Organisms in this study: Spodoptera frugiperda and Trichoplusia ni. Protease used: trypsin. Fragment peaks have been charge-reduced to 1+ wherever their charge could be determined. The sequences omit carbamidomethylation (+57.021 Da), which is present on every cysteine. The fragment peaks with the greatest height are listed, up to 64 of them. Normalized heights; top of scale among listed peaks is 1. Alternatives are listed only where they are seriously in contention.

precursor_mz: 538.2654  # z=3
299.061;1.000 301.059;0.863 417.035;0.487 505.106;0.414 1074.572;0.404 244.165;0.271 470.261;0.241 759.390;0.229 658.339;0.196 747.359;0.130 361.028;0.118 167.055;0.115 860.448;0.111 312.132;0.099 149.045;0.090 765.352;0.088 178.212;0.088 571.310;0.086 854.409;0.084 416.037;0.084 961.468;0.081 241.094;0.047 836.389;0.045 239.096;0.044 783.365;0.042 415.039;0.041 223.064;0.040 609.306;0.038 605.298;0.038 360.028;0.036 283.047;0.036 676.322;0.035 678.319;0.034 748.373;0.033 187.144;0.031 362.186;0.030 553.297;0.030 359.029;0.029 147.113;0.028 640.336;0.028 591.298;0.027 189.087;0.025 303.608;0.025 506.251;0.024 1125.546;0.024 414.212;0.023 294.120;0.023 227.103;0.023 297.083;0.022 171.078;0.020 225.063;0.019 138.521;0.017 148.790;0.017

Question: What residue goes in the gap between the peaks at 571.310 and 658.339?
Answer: The gap comes to 87.029. The residue that fits is serine (S), residue mass 87.032.

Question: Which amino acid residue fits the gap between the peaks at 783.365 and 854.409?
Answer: The gap amounts to 71.044; the matching residue is alanine (A) at residue mass 71.037.

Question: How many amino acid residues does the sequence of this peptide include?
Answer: A total of 16 residues.

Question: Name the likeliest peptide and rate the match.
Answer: SSHPLSSSATSTPEPK
Conf.: near certain

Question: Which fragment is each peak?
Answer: y1 at 147.113, y2 at 244.165, b3-H2O at 294.120, b3 at 312.132, y4 at 470.261, y5-H2O at 553.297, y5 at 571.310, b6-H2O at 591.298, b6 at 609.306, y6-H2O at 640.336, y6 at 658.339, b7-H2O at 678.319, y7 at 759.390, b8-H2O at 765.352, b8 at 783.365, b9-H2O at 836.389, b9 at 854.409

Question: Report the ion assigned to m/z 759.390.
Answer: That peak, m/z 759.390, is y7: the last 7 residues (TSTPEPK), charge 1+.